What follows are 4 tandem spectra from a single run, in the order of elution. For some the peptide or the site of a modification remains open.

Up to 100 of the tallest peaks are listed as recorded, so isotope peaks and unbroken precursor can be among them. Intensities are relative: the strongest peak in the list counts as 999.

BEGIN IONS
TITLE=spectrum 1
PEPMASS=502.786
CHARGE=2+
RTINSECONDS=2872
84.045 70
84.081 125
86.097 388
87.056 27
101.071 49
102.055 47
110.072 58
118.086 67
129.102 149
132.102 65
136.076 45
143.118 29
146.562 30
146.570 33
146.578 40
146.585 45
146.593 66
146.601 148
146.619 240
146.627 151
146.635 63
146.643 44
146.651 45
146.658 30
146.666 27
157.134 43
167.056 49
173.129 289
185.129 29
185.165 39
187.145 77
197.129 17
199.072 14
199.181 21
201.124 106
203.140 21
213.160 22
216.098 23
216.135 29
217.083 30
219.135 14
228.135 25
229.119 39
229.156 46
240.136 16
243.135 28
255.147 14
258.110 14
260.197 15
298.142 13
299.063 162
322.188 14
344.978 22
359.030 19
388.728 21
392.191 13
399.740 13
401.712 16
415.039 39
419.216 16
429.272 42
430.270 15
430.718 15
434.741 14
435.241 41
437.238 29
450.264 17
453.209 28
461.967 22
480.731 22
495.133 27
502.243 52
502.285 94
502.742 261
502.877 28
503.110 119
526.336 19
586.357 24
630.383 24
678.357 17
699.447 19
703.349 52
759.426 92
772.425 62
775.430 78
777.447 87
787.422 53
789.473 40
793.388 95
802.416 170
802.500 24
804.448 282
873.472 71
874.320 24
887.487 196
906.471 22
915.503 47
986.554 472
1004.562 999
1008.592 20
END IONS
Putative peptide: unidentified
Precursor neutral mass: 1003.557 Da

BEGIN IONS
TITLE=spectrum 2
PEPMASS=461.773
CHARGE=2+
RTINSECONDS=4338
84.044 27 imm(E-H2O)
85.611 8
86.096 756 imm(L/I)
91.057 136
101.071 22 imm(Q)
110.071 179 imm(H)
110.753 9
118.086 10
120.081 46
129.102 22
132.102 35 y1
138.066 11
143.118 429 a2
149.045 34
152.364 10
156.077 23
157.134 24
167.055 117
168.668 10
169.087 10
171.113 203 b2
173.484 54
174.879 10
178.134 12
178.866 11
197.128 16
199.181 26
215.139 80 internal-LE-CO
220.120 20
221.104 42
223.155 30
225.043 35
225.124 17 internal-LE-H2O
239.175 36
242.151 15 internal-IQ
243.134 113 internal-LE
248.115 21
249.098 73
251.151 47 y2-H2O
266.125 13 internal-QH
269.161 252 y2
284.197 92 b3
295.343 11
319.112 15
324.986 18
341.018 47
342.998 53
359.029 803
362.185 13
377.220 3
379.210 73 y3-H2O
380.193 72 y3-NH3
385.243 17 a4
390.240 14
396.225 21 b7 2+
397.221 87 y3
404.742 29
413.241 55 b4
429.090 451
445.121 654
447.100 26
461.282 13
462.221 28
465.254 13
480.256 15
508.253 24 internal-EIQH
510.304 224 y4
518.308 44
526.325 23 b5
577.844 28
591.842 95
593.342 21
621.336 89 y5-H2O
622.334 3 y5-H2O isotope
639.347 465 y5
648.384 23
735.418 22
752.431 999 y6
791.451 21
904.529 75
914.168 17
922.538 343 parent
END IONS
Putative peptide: GLLEIQHL
Match confidence: 98%
PTMs: none
Share of listed intensity explained: 58%
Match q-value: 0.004
Precursor neutral mass: 921.531 Da

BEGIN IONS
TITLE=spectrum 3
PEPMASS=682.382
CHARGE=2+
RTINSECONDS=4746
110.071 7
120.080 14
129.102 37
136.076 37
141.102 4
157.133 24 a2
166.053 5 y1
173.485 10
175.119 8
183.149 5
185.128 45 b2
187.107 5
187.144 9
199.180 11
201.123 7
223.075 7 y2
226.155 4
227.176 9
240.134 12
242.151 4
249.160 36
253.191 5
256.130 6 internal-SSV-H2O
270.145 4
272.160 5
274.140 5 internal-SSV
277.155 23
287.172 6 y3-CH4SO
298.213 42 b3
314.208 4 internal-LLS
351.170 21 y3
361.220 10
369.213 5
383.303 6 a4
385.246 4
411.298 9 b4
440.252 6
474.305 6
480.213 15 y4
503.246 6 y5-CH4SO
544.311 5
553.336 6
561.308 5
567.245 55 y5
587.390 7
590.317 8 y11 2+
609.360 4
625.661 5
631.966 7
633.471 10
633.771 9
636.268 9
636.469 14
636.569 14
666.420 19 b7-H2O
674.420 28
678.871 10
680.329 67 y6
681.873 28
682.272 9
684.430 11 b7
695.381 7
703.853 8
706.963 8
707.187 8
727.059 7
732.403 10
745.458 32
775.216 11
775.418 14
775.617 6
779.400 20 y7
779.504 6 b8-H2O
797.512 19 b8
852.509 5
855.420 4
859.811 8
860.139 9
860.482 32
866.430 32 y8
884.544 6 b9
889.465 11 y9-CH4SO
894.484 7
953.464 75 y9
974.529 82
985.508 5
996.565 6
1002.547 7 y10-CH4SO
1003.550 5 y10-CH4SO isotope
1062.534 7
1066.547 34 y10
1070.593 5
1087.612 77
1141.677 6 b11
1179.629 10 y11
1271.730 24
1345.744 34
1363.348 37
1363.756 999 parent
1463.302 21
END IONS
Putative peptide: ALLLSSVLSEKGM[Oxidation]
Match confidence: 99%
PTMs: oxidation on M13
Share of listed intensity explained: 63%
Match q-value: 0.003
Precursor neutral mass: 1362.749 Da

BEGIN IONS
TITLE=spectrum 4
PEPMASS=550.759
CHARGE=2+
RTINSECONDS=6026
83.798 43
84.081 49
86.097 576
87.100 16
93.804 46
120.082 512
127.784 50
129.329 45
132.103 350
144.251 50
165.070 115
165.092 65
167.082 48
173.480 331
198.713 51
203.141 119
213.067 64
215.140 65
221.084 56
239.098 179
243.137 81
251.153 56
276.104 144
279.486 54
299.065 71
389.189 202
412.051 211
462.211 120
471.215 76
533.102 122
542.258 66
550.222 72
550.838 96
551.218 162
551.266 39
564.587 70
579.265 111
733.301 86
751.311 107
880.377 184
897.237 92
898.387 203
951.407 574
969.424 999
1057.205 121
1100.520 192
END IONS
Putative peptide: no reliable match
Precursor neutral mass: 1099.503 Da

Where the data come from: The origin of the sample is Homo sapiens. Digestion: none; peptides measured without protease treatment. What were the spectra measured on? Orbitrap Fusion.